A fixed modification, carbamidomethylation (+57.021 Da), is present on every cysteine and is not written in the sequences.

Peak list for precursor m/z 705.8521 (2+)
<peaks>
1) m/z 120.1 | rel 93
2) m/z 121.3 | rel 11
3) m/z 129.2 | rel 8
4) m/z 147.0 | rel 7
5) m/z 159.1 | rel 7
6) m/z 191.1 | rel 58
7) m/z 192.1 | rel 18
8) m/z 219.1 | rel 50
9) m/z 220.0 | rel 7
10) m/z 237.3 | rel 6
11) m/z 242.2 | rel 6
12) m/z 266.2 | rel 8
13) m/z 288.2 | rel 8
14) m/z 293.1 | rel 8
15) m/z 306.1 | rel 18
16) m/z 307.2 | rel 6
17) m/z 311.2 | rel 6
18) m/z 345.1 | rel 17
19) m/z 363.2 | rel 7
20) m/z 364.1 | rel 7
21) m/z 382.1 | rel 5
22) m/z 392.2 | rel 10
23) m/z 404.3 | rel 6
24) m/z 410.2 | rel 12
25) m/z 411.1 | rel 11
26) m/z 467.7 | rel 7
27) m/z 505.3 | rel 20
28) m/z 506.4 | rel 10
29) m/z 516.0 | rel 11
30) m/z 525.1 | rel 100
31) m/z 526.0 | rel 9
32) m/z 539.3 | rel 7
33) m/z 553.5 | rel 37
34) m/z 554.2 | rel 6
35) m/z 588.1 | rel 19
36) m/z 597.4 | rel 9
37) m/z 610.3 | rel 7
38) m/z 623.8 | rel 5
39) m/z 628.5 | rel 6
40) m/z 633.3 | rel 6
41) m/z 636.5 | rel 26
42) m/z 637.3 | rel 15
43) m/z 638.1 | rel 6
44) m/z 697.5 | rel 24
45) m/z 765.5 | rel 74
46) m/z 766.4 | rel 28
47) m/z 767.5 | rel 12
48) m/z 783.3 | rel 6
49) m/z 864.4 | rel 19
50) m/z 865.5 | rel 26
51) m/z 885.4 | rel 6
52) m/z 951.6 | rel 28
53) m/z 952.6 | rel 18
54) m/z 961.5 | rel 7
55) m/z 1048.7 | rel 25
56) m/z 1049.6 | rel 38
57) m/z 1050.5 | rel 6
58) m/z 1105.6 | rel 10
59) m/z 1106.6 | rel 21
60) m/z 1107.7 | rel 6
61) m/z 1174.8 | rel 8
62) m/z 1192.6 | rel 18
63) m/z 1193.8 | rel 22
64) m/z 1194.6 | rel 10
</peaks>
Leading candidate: FASGPSVEMTGTVK (99%)
Elemental formula: C61H99N15O21S; Theoretical neutral mass: 1409.6861 Da; Intensity explained: 47%; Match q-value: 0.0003
Peak identities: y(1) at 147.0 | y(4) at 404.3 | y(5) at 505.3 | y(6) at 636.5 | y(7) at 765.5 | y(8) at 864.4 | y(10)++ at 525.1 | y(11) at 1105.6 | y(11)++ at 553.5 | y(12) at 1192.6 | b(2) at 219.1 | b(3) at 306.1 | b(4) at 363.2 | y(1)-H2O at 129.2 | y(10)-H2O++ at 516.0 | b(3)-H2O at 288.2 | b(4)-H2O at 345.1 | a(2) at 191.1 | y(7) M+1 at 766.4

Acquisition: Biological source: Methylorubrum extorquens PA1. Sample details: strain: PA1; material: bacterial cells. Protease used: trypsin. The spectra come from Orbitrap Fusion, and fragmentation was by HCD. Low-resolution MS/MS; allow 0.5 m/z on fragment masses.